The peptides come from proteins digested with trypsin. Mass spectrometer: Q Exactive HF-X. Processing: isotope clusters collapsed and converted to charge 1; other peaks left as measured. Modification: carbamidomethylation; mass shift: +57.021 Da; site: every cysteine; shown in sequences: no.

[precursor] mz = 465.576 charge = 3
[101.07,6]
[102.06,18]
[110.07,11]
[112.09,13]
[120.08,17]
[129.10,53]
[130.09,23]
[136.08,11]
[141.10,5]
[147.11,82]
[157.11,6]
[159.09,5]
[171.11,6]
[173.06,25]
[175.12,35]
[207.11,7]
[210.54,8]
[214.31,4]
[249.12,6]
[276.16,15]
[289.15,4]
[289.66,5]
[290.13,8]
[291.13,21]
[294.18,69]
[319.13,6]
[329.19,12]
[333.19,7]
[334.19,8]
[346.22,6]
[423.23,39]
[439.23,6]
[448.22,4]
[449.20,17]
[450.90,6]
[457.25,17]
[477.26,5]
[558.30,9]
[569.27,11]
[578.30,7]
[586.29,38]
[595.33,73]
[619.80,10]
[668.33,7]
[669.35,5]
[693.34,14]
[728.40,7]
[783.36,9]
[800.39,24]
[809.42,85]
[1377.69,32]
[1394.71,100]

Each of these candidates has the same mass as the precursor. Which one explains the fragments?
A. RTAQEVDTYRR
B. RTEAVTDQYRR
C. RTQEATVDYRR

A

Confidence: 0.99
Peak assignments: precursor (1394.71), y6 (809.42), y4 (595.33), b5 (586.29), y1 (175.12), b7 (800.39), Imm-E (102.06), b4 (457.25), y5-NH3 (693.34), Imm-R-NH3 (112.09), b3 (329.19), Imm-Y (136.08), b5-NH3 (569.27), y10++ (619.80), b7-NH3 (783.36), a5 (558.30), y4-NH3 (578.30), b6-NH3 (668.33), y1-H2O (157.11), Imm-Q (101.07), y3-NH3 (477.26), y4-NH3++ (289.66)